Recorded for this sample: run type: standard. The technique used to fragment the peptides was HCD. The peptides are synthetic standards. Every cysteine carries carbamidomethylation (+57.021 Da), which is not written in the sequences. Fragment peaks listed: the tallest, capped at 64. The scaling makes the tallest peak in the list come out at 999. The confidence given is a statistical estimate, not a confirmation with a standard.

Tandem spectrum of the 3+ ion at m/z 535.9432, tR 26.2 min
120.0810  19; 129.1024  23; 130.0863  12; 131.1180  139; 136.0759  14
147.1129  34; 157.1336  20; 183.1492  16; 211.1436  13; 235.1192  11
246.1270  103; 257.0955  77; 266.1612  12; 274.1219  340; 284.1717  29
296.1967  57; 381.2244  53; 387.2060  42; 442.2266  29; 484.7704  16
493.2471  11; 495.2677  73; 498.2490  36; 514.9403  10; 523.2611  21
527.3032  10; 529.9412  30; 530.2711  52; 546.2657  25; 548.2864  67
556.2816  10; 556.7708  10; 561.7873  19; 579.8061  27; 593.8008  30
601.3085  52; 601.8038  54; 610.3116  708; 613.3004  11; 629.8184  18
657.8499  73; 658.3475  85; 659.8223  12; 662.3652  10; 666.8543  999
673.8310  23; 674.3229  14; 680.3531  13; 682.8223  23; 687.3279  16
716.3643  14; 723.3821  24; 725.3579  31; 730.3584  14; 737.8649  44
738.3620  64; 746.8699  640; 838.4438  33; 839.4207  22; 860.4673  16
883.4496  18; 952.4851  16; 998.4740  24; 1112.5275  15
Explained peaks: y11^2 666.8543, y10^2 610.3116, y12^2 746.8699, b2 274.1219, a2 246.1270, y11-NH3^2 658.3475, y4 495.2677, y11-H2O^2 657.8499, y12-NH3^2 738.3620, y10-NH3^2 601.8038, y3 381.2244, y10-H2O^2 601.3085, p-NH3^3 530.2711, y12-H2O^2 737.8649, b3 387.2060, y12^3 498.2490, y1 147.1129, int(PRNELD) 725.3579, p-H2O^3 529.9412, y2 284.1717, b7^2 442.2266, y6 723.3821, y1-H2O 129.1024, y9^2 561.7873, b7 883.4496, int(LP-CO) 183.1492, b12^2 730.3584, int(LP) 211.1436, y1-NH3 130.0863, y2-H2O 266.1612, b10^2 613.3004, int(PH) 235.1192, b9^2 556.2816
Possible peptides:
- LCLPRNELDNPHK [near certain]
Modifications: only the fixed ones
Elemental formula: C68H112N22O21S
Calculated monoisotopic mass: 1604.8093 Da
Bonds covered: 9 of 12
Residues the ladder does not order: R5-E7, L8-D9